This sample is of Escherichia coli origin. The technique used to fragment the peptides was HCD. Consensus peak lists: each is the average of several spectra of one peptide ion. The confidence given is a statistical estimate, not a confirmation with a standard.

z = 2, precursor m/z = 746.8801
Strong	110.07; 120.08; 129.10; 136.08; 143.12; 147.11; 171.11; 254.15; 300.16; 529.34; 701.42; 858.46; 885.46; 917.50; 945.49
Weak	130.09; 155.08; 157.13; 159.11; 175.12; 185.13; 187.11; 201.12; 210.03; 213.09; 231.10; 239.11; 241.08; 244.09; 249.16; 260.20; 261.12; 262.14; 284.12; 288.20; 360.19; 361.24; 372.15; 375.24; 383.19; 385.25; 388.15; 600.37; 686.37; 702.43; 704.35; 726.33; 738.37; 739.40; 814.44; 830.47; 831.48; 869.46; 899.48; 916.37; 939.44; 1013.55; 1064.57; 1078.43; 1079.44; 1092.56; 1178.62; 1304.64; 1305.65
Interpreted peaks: 147.11 = y1 | 260.20 = y2 | 361.24 = y3 | 529.34 = y5 | 600.37 = y6 | 701.42 = y7 | 830.47 = y8 | 945.49 = y9 | 1092.56 = y10 | 171.11 = b2 | 129.10 = y1-H2O | 130.09 = y1-NH3 | 1304.64 = y12-H2O | 254.15 = b3-H2O | 383.19 = b4-H2O | 143.12 = a2 | 738.37 = parent-NH3++ | 120.08 = imm(F) | 702.43 = y7 M+1 | 831.48 = y8 M+1 | 1305.65 = y12-H2O M+1
Matches: {"VATEFS[Formyl]ETAPATLK": "moderate", "VAT[Formyl]EFSETAPATLK": "very low"}
Source protein: Phosphoglycerate kinase (pgk, P0A799)
Location: 259-272
Species: Escherichia coli